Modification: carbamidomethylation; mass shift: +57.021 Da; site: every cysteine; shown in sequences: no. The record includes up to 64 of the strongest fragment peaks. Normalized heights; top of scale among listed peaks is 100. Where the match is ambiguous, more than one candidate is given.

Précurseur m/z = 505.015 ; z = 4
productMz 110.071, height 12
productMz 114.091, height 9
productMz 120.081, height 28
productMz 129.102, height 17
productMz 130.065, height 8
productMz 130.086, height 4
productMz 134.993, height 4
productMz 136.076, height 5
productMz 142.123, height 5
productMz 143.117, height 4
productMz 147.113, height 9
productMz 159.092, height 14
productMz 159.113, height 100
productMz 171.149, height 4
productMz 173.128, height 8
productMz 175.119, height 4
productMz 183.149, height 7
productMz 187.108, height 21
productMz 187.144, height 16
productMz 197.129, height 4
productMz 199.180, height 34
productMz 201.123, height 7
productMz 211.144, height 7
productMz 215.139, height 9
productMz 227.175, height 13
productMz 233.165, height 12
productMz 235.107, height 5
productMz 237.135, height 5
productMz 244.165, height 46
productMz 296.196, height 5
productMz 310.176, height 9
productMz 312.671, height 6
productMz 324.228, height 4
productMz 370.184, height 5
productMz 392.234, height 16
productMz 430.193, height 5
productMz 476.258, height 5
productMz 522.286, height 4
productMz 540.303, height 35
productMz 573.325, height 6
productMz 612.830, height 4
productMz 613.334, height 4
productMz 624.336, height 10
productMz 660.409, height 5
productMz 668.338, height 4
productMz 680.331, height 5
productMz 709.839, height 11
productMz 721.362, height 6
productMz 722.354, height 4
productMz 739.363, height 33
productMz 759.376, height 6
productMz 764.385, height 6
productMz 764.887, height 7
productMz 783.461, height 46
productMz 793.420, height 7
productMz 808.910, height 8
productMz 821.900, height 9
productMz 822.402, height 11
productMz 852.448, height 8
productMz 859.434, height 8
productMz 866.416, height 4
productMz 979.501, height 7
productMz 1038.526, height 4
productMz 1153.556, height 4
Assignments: 147.11 = y_1+, 310.18 = y_2+, 624.34 = y_5+, 312.67 = y_5++, 739.36 = y_6+, 370.18 = y_6++, 852.45 = y_7+, 1038.53 = y_8+, 1153.56 = y_9+, 709.84 = y_11++, 759.38 = y_12++, 808.91 = y_13++, 859.43 = y_14++, 187.11 = b_2+, 129.10 = y_1-H2O+, 130.09 = y_1-NH3+, 159.11 = a_2+, 430.19 = internal N[+0.9840]GKE, 110.07 = immonium H, 136.08 = immonium Y, 159.09 = immonium W
Call: SVLTVVHQDWLN[+0.9840]GKEYK - 99%
Chemical formula: C92H141N23O28
Matched intensity: 40%
Cleavages seen: 12 of 16
Source protein: Immunoglobulin heavy constant gamma 2 (IGHG2, P01859)
Position in protein: 183-199
Protein's organism: Homo sapiens
Observed mass: 2016.031 Da
Stretches of unproven order: S1-V2, H7-Q8, G13-E15

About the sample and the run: Biological source: Homo sapiens. Recorded for this sample: run type: fraction series; material: ureter tissue; clinical group: healthy; extract: whole tissue protein extract, OFFGel isoelectric focusing prefractionation, tryptic digest; method: Q Exactive, 120 min reversed-phase gradient, DDA; fraction: OFFGel fraction 11. The technique used to fragment the peptides was HCD.